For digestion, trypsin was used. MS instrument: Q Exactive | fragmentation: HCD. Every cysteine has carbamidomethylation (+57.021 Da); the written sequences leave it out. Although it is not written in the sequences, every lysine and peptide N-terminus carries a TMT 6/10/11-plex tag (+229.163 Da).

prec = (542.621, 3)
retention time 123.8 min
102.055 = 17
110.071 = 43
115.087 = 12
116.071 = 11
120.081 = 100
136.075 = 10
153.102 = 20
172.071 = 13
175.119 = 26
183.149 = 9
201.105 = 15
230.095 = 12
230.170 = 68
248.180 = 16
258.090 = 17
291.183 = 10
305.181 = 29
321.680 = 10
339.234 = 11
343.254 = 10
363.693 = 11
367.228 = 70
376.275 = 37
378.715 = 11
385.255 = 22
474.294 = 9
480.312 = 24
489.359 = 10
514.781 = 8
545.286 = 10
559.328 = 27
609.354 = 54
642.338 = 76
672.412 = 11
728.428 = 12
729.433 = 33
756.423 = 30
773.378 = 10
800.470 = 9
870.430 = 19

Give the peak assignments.
175.119 y(1) +R, 385.255 y(3) +PL, 545.286 y(4) +C, 642.338 y(5) +P, 773.378 y(6) +M, 870.430 y(7) +P, 367.228 b(1) +H, 480.312 b(2) +I, 609.354 b(3) +E, 305.181 b(3)(2+), 756.423 b(4) +F, 378.715 b(4)(2+), 339.234 a(1), 728.428 a(4), 230.095 internal PC-CO, 258.090 internal PC, 102.055 Imm-E, 110.071 Imm-H, 120.081 Imm-F, 230.170 whole tag

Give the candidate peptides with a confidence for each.
HIEFPMPCPLR
Conf.: 99%

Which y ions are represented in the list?
y1, y3, y4, y5, y6 and y7.

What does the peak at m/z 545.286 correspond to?
m/z 545.286, ion y(4), the last 4 residues (CPLR), charge 1+.